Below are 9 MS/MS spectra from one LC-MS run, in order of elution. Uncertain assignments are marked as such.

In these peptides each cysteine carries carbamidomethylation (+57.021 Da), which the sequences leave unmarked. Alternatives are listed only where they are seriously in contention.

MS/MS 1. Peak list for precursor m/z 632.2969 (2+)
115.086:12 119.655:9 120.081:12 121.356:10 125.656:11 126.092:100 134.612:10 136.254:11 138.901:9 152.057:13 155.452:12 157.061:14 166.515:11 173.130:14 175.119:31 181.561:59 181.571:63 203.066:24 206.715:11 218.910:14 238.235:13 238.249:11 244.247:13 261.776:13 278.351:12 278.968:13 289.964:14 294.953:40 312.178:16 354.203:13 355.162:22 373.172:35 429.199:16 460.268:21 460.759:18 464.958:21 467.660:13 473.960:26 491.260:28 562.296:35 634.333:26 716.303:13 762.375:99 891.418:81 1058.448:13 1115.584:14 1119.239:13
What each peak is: immonium K(ac)-NH3 = 126.092, y7 = 762.375, y8 = 891.418, b3 = 373.172, y5 = 562.296, y1 = 175.119, y4 = 491.260, b2 = 203.066, b3-H2O = 355.162, int K[Acetyl]EE = 429.199
First choice: SDK[Acetyl]EEAATQSR, probable, 95%
Modified residues: acetylation on K3; Precursor mass error: +4.2 ppm; Cleavages seen: 6 of 10; Protein: Uncharacterized ABC transporter ATP-binding protein/permease YOL075C (YOL075C, Q08234); Location: 305-315

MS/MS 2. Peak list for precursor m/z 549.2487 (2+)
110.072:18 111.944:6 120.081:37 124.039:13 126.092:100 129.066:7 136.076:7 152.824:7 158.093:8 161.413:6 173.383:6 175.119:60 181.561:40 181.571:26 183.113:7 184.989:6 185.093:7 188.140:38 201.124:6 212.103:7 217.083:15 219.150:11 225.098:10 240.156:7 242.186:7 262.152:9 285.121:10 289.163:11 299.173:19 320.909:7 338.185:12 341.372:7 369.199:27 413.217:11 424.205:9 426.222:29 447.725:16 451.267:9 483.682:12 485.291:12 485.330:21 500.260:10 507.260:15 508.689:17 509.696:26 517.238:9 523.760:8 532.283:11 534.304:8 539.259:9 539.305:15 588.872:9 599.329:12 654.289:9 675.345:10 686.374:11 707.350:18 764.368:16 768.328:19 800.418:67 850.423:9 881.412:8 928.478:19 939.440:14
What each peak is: y1 = 175.119, y6 = 768.328, b2 = 217.083, y2 = 338.185, y4 = 539.259, y5 = 654.289, y7 = 881.412, y1-NH3 = 158.093, immonium Y = 136.076
First choice: TDLNDSNYR, probable, 90%
Modified residues: none; Precursor mass error: +3.9 ppm; Cleavages seen: 6 of 8; Protein: HMG2-induced ER-remodeling protein 1 (HER1, Q12276); Location: 602-610

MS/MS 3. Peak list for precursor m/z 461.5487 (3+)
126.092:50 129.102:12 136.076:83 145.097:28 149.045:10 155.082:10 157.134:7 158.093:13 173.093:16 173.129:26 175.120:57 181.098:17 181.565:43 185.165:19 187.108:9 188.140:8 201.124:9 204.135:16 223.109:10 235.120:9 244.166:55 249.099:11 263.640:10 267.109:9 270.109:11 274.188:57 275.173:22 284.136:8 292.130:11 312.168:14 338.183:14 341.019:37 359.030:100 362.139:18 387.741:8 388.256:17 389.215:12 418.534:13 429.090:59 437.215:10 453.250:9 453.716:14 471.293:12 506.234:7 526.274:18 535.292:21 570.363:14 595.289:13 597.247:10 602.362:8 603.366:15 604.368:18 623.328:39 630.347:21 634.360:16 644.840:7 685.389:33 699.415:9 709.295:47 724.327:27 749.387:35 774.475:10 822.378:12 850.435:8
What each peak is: nothing assigned
First choice: no peptide assigned

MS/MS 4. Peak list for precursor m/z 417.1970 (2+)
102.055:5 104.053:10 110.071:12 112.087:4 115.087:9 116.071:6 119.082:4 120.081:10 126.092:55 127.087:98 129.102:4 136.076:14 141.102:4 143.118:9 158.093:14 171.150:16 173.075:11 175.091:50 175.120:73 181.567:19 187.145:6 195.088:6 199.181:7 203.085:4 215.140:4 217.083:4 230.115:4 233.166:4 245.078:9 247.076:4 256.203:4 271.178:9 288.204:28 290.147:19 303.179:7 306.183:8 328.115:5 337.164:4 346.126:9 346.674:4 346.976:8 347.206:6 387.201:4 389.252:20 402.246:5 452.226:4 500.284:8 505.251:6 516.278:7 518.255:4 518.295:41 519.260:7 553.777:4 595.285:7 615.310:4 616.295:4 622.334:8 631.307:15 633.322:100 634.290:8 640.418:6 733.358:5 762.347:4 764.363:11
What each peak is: nothing assigned
First choice: no peptide assigned

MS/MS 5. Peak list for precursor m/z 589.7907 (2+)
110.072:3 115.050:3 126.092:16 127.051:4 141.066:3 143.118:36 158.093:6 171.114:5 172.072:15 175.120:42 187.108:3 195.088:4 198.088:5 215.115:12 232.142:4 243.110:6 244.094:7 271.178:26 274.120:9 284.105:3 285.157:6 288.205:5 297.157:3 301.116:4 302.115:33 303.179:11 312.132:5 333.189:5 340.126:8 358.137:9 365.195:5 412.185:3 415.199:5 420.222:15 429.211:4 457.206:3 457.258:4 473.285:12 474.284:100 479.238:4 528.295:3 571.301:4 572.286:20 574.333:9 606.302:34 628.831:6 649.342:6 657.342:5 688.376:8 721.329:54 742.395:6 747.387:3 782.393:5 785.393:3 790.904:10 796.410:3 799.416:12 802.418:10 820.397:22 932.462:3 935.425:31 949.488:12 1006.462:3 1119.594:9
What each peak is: nothing assigned
First choice: not identified

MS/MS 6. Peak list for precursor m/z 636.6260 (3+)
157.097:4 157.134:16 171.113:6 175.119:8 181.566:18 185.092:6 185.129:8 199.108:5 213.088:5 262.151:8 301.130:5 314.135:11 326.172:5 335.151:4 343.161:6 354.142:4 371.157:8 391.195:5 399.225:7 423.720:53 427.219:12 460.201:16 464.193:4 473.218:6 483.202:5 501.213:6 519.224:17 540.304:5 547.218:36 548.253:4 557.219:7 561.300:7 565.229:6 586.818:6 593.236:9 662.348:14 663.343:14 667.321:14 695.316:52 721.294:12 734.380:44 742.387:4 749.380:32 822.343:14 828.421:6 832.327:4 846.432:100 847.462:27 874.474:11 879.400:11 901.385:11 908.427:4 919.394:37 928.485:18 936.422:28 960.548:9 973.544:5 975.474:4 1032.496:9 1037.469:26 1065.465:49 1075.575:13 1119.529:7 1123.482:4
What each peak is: nothing assigned
First choice: no peptide assigned

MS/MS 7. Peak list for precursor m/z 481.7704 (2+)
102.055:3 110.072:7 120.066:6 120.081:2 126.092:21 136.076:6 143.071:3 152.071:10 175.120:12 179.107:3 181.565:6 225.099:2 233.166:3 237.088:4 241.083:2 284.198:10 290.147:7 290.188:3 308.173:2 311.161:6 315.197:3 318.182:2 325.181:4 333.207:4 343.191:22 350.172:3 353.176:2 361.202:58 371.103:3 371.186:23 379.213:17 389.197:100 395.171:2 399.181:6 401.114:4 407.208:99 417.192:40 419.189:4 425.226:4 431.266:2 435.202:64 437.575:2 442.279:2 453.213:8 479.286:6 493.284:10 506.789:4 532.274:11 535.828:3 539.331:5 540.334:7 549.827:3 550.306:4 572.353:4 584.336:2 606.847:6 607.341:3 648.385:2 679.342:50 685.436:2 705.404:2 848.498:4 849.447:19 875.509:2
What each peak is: y5 = 679.342, immonium K(ac)-NH3 = 126.092, y6 = 849.447, y1 = 175.120, y4 = 532.274, b2 = 284.198, y2 = 290.147, y3 = 419.189, y6++ = 425.226, immonium E = 102.055, b3 = 431.266, immonium F = 120.081
First choice: IK[Acetyl]FIEDR, probable, 95%
Modified residues: acetylation on K2; Precursor mass error: +3.1 ppm; Cleavages seen: 6 of 6; Protein: Activator of SKN7 protein 10 (ASK10, P48361); Location: 728-734

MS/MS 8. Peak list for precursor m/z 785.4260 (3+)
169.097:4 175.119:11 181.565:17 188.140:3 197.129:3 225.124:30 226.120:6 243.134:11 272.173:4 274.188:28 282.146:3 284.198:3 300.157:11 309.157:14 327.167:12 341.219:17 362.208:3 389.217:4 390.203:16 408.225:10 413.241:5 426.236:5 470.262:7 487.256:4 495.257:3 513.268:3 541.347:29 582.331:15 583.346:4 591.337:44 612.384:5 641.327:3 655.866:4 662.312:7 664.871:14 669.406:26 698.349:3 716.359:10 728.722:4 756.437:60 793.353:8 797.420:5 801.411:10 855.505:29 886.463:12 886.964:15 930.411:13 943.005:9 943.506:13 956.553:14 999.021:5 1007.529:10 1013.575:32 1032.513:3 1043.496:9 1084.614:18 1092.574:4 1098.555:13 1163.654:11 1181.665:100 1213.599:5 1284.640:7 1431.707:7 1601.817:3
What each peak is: nothing assigned
First choice: unidentified

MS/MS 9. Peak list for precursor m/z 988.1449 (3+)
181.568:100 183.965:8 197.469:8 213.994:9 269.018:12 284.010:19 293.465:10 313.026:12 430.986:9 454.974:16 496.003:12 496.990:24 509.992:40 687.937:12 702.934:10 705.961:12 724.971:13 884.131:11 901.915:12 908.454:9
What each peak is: nothing assigned
First choice: unknown

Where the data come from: The sample comes from Saccharomyces cerevisiae. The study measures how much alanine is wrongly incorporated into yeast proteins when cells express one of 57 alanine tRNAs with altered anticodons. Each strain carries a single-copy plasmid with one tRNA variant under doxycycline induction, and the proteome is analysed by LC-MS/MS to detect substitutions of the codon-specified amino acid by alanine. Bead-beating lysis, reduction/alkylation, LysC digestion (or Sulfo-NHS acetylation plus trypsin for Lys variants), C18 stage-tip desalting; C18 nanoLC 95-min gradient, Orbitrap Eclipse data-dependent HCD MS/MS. Sample details: material: cells; medium: medium lacking leucine and uracil. Proteolytic enzyme: trypsin. These are HCD spectra acquired on Orbitrap Eclipse.